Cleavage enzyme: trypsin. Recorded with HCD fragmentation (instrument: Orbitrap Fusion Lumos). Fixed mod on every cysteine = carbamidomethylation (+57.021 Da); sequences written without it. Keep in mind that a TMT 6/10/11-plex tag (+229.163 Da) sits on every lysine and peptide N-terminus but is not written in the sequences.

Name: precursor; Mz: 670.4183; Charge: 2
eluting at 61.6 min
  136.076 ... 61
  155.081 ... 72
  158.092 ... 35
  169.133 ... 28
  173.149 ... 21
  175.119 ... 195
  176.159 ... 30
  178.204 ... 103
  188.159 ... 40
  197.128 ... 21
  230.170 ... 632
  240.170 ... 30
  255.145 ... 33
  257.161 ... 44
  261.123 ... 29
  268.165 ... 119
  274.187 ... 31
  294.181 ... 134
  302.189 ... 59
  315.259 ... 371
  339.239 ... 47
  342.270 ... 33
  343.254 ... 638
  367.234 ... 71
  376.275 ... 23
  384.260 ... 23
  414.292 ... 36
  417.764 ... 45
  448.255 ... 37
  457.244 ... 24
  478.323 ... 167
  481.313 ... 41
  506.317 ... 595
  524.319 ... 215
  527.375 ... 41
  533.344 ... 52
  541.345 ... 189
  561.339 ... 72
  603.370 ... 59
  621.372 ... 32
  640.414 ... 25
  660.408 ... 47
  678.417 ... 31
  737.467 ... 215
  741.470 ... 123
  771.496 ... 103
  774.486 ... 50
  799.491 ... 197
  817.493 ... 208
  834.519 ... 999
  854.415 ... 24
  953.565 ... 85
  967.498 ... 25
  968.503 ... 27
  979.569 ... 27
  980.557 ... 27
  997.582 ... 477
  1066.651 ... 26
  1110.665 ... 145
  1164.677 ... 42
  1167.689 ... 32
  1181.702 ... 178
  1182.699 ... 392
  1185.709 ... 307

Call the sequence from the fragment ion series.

With a charge of 2+, the precursor at m/z 670.4183 amounts to 1338.822 Da as a neutral molecule.

The y-ion series, read from the C-terminus, with a start of 19.018 (water plus a proton):
y1 175.119: +156.101 = R
y2 274.187: +99.068 = V
y? 541.345: +267.158 = residues not identified by this step
y? 640.414: +99.069 = V
y? 737.467: +97.053 = P
y? 834.519: +97.052 = P
y? 997.582: +163.063 = Y
Taking the last y ion from MH+ leaves 342.25 = L/I with the terminal +229.16

b series, read from the N-terminus, starting from a proton (1.007):
b1 343.254: +342.247 = L/I with the terminal +229.16
b2 506.317: +163.063 = Y
b3 603.370: +97.053 = P
b5 799.491: +196.121 = possibly P + V
b7 953.565: +154.074 = possibly G + P
b8 1066.651: +113.086 = L/I
Whole peptide (MH+, less water) minus the last b ion: 255.17 = possibly R + V

From these steps alone: LYPPV{154.074}LVR. I and L are not distinguished.

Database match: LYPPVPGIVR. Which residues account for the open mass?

154.074 = PG (calculated 154.074)
Its calculated mass is 1338.823 Da, and the precursor gives 1338.822.

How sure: 0.99
Fragment assignments: 136.076 is Y immonium; 155.081 is internal-PG; 158.092 is y1-NH3; 169.133 is internal-PV-CO; 175.119 is y1; 197.128 is internal-PV; 230.170 is whole tag; 257.161 is y2-NH3; 261.123 is internal-YP; 268.165 is internal-PGI; 274.187 is y2; 294.181 is internal-PPV; 315.259 is a1; 343.254 is b1; 367.234 is internal-VPGI; 417.764 is y8(2+); 448.255 is internal-PPVPG; 457.244 is internal-YPPV; 478.323 is a2; 506.317 is b2; 524.319 is y5-NH3; 541.345 is y5; 561.339 is internal-PPVPGI; 603.370 is b3; 640.414 is y6; 737.467 is y7; 771.496 is a5; 799.491 is b5; 817.493 is y8-NH3; 834.519 is y8; 953.565 is b7; 980.557 is y9-NH3; 997.582 is y9; 1066.651 is b8